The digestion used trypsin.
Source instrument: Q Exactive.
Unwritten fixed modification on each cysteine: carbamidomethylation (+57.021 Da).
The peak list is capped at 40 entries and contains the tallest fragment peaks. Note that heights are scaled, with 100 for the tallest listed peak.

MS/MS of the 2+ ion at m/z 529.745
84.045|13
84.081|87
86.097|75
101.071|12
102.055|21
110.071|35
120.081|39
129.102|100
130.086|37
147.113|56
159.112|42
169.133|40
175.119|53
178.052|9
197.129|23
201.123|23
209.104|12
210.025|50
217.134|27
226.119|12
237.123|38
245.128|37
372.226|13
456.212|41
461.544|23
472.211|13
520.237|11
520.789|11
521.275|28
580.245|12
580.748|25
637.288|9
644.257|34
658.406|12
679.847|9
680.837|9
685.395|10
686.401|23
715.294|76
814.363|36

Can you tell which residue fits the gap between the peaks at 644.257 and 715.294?
Gap of 71.037 observed, consistent with residue mass 71.037 for alanine (A).

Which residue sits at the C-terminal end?
Arginine, written R.

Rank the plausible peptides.
- FPVAGDCHR (confidence 99%)

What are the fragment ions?
mz,ion
110.071,Imm-H
120.081,Imm-F
175.119,y1
217.134,a2
245.128,b2
456.212,y8^2+
472.211,y3
644.257,y5
715.294,y6
814.363,y7

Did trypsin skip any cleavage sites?
None present.